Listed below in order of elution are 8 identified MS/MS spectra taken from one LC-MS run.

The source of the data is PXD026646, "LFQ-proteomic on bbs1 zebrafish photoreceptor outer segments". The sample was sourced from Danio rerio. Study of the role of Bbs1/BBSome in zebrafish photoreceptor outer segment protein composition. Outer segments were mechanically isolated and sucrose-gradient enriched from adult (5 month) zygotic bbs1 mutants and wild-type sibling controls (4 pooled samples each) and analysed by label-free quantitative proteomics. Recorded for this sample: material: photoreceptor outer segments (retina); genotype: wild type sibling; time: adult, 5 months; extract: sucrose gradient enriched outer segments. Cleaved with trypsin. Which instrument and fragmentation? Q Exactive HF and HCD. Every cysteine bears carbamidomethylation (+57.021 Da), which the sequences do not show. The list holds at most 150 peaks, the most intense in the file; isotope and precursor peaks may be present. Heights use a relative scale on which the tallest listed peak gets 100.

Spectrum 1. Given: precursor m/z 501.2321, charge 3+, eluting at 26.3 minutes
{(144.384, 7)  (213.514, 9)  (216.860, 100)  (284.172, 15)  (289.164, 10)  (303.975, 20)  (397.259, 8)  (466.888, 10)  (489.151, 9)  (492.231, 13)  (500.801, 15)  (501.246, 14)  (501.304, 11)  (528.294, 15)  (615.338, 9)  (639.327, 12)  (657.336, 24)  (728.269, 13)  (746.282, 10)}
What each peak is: 284.172 y2; 397.259 y3; 528.294 y4; 657.336 y5; 746.282 b6; 639.327 y5-H2O; 492.231 y8-NH3²⁺; 728.269 b6-H2O
Interpretation: EKEDEDVEMIHK - very likely, 90%
Mods: none
Error: -1.4 ppm
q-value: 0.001

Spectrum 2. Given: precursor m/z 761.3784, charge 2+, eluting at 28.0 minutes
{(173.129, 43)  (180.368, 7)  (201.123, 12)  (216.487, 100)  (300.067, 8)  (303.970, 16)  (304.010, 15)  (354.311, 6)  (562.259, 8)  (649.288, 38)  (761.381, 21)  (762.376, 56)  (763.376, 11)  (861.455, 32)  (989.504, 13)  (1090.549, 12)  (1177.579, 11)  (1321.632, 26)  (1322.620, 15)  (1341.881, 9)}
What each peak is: 562.259 y5; 649.288 y6; 989.504 y9; 1090.549 y10; 1177.579 y11; 1321.632 y13; 201.123 b2; 173.129 a2; 761.381 p²⁺
Interpretation: TVSGSTQVISDQSGR - near certain, 99%
Mods: none
Error: -0.5 ppm
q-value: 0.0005

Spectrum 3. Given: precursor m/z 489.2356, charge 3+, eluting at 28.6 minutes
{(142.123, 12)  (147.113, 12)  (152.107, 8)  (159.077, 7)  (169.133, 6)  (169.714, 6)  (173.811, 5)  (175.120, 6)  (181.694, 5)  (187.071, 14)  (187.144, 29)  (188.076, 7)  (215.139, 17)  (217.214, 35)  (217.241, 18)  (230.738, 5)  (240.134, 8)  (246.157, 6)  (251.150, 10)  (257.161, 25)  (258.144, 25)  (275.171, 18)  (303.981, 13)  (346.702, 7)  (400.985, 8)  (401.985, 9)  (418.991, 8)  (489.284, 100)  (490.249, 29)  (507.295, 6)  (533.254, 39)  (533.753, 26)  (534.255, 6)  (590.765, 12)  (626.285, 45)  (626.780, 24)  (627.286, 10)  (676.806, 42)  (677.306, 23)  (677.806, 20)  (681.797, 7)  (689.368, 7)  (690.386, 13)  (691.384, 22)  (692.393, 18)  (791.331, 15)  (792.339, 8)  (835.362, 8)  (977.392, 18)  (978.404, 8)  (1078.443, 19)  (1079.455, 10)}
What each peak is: 147.113 y1; 275.171 y2; 533.254 y8²⁺; 590.765 y9²⁺; 626.285 y10²⁺; 676.806 y11²⁺; 215.139 b2; 257.161 y2-H2O; 258.144 y2-NH3; 187.144 a2; 159.077 AD-CO internal; 187.071 AD internal; 533.753 y8²⁺ M+1; 534.255 y8²⁺ M+2; 677.306 y11²⁺ M+1; 677.806 y11²⁺ M+2
Interpretation: LTADFREDQDQK - near certain, 99%
Mods: none
Error: +0.3 ppm
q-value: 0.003

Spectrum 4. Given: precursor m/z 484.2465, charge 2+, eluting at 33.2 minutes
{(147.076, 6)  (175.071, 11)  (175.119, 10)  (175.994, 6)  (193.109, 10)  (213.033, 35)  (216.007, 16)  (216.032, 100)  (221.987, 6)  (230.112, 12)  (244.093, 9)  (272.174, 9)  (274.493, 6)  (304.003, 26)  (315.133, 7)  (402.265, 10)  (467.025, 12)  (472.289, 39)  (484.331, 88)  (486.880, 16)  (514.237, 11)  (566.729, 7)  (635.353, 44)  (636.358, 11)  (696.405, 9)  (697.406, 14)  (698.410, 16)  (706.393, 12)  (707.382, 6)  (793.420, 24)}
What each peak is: 175.119 y1; 272.174 y2; 472.289 y4; 635.353 y5; 706.393 y6; 793.420 y7; 175.071 b2; 244.093 b3-H2O; 315.133 b4-H2O; 147.076 a2; 636.358 y5 M+1
Interpretation: SSSAYSLPR - near certain, 99%
Mods: none
Error: +1.4 ppm
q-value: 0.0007

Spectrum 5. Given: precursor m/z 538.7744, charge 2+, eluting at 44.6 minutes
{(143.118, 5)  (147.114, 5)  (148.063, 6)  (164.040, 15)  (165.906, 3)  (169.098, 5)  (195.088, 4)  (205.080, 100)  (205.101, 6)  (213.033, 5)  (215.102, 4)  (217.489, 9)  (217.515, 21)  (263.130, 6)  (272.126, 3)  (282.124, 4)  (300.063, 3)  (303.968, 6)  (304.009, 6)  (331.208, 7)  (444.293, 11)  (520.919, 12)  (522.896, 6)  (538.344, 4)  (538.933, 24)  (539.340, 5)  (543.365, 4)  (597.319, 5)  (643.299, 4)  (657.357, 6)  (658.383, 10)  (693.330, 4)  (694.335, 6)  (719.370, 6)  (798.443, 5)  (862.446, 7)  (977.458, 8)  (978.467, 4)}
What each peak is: 331.208 y3; 444.293 y4; 543.365 y5; 658.383 y6; 862.446 y8; 977.458 y9; 215.102 b2; 272.126 b3; 798.443 y8-CH4SO; 978.467 y9 M+1
Interpretation: VDGM(+15.99)DVLGVR - near certain, 99%
Mods: oxidation on M4
Error: +1.0 ppm
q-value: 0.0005

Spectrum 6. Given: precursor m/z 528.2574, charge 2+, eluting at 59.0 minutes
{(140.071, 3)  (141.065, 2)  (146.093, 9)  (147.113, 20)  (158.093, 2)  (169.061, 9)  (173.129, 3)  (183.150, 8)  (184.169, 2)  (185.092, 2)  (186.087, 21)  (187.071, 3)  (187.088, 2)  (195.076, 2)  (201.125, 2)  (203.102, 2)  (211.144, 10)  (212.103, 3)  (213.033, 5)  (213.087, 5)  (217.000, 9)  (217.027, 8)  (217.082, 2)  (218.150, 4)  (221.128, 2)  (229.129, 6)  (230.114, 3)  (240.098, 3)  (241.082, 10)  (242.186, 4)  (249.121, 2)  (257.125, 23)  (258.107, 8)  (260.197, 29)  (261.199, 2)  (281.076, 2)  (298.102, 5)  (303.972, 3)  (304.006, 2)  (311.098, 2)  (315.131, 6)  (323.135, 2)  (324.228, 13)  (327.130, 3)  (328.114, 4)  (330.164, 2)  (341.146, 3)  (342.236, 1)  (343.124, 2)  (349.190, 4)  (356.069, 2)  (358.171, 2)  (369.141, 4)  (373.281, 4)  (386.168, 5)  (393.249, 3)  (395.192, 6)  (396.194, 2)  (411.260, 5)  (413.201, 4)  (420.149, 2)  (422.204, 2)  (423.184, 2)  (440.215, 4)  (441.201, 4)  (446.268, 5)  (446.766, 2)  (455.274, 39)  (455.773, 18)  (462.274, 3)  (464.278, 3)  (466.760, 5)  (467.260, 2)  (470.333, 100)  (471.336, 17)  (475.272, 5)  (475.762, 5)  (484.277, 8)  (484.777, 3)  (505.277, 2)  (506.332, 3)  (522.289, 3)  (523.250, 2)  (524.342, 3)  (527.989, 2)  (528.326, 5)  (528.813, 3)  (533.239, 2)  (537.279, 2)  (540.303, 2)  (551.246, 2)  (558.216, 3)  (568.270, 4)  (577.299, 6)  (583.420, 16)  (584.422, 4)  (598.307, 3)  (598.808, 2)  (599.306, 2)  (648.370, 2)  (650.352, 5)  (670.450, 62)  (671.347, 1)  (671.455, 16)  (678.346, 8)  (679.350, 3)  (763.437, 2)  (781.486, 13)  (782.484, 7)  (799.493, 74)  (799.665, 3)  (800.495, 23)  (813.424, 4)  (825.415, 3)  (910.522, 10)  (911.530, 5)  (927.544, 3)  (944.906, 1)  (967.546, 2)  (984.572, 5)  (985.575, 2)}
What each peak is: 147.113 y1; 218.150 y2; 349.190 y3; 462.274 y4; 577.299 y5; 678.346 y6; 825.415 y7; 201.125 y2-NH3; 213.087 b2-H2O; 203.102 a2; 679.350 y6 M+1
Interpretation: ETFTDIMAK - very likely, 90%
Mods: none
Error: -0.2 ppm
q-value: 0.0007
Further peaks fit a co-eluting peptide: AGQESLPILK [z=2] - 257.125 b3; 260.197 y2; 373.281 y3; 386.168 b4; 470.333 y4; 583.420 y5; 670.450 y6; 799.493 y7; 927.544 y8; 984.572 y9

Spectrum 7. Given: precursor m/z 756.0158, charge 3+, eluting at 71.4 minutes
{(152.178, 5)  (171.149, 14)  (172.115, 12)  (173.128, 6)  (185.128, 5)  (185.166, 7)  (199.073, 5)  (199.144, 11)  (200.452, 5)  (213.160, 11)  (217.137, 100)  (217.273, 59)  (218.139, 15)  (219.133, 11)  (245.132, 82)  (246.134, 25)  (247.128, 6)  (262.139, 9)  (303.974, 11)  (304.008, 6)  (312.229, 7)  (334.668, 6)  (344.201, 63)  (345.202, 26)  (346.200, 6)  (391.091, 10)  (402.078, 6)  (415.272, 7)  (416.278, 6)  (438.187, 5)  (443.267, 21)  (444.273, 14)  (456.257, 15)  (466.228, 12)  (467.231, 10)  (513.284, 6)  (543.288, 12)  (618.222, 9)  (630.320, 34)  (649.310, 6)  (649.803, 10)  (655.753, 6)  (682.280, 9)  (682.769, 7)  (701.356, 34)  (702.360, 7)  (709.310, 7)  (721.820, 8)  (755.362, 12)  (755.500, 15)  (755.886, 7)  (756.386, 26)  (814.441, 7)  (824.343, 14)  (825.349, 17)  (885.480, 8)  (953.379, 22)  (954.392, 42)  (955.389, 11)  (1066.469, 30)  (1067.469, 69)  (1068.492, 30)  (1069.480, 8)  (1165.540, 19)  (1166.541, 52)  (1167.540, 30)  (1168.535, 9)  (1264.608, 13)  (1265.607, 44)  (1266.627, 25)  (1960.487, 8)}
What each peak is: 456.257 y4; 543.288 y5; 630.320 y6; 701.356 y7; 814.441 y8; 885.480 y9; 391.091 b3; 618.222 b5; 702.360 y7 M+1
Interpretation: DCDVQYAELDTAALASSPSPR - very likely, 90%
Mods: only the fixed ones
Error: +1.6 ppm
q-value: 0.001

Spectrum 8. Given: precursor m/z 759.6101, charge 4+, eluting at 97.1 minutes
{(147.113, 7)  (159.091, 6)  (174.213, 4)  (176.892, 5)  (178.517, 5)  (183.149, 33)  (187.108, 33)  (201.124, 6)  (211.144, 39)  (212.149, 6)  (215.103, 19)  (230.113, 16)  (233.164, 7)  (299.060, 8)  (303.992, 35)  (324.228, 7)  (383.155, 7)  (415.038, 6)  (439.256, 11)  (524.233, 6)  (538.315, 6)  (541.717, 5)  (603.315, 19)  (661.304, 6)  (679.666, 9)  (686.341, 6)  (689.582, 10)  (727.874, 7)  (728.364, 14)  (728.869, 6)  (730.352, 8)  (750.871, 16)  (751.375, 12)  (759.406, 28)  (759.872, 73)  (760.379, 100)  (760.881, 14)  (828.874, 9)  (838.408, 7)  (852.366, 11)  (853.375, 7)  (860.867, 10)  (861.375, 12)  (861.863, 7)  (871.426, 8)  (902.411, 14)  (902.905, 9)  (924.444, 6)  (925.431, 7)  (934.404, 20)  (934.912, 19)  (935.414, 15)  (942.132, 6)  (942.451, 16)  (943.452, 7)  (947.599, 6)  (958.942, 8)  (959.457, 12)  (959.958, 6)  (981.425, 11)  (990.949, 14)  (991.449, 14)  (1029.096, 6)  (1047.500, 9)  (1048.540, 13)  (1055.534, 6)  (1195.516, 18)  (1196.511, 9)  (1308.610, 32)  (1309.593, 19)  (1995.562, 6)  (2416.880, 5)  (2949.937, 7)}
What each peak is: 147.113 y1; 603.315 y5; 860.867 y14²⁺; 934.404 y15²⁺; 990.949 y16²⁺; 1047.500 y17²⁺; 215.103 b2; 871.426 b8; 942.451 b9; 1055.534 b10; 828.874 y14-CH4SO²⁺; 852.366 y14-NH3²⁺; 902.411 y15-CH4SO²⁺; 958.942 y16-CH4SO²⁺; 924.444 b9-H2O; 925.431 b9-NH3; 187.108 a2; 861.375 y14²⁺ M+1; 902.905 y15-CH4SO²⁺ M+1; 934.912 y15²⁺ M+1; 935.414 y15²⁺ M+2; 943.452 b9 M+1; 991.449 y16²⁺ M+1
Interpretation: DVTQVQEAAILFDM(+15.99)IQDM(+15.99)HSQPVMEK - very likely, 85%
Mods: oxidation on M14 and oxidation on M18
Error: +0.9 ppm
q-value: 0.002
Further peaks fit a co-eluting peptide: PIIDVENM(+15.99)TDLDK [z=2] - 211.144 b2; 324.228 b3; 439.256 b4; 981.425 y8; 1195.516 y10